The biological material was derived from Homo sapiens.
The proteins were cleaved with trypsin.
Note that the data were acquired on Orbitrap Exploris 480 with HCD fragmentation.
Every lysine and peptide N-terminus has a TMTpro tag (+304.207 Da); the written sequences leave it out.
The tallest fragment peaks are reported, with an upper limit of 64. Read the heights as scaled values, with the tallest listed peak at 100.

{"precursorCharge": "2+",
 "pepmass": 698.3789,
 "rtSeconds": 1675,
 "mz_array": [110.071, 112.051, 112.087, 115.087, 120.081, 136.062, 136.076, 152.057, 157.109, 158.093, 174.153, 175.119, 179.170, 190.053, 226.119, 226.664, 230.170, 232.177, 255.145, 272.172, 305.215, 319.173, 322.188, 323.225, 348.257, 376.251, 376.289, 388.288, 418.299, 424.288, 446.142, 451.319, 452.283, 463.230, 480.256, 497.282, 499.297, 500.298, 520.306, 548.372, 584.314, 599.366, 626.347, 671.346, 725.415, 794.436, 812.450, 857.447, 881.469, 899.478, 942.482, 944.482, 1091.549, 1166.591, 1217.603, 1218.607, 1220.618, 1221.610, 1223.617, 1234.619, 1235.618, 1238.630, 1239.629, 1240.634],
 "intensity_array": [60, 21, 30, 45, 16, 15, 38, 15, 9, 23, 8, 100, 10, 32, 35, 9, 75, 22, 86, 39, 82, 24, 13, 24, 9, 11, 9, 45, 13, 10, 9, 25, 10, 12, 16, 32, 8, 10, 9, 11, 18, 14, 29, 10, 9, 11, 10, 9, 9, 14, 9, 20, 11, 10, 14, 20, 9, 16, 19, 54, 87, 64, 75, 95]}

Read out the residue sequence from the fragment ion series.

Precursor record: m/z 698.3789 | charge 2+ | neutral mass 1394.743 Da.

y ladder, starting at 19.018 for water plus a proton, read from the C-terminus:
y1 175.119: +156.101 = R
y2 272.172: +97.053 = P
y4 497.282: +225.110 = a gap that could be P + Q
y5 584.314: +87.032 = S
y6 671.346: +87.032 = S
y8 857.447: +186.101 = a gap that could be S + V
y9 944.482: +87.035 = S
Spacing between the final y ion and MH+: 451.27 = F with the terminal +304.21

We read the b series from the N-terminus, starting from a proton (1.007):
b1 452.283: +451.276 = F with the terminal +304.21
b3 626.347: +174.064 = a gap that could be A + C, or S + S
b4 725.415: +99.068 = V
b5 812.450: +87.035 = S
b6 899.478: +87.028 = S

Between the cleavages of b 626.347 and y 857.447, by the precursor mass: 87.04 = S

From these steps alone: FSSVSS[gap 225.110]PR.

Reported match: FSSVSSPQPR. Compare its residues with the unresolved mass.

- PQ: calculated 225.111, observed 225.110
Its calculated mass is 1394.748 Da, and the precursor gives 1394.743.

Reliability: very high, 99%
Fragment assignments: 112.087 immonium R-NH3; 120.081 immonium F; 157.109 y(1)-H2O; 158.093 y(1)-NH3; 175.119 y(1); 255.145 y(2)-NH3; 272.172 y(2); 305.215 cleaved tag; 424.288 a(1); 452.283 b(1); 480.256 y(4)-NH3; 497.282 y(4); 584.314 y(5); 626.347 b(3); 671.346 y(6); 725.415 b(4); 794.436 b(5)-H2O; 812.450 b(5); 857.447 y(8); 881.469 b(6)-H2O; 899.478 b(6); 944.482 y(9)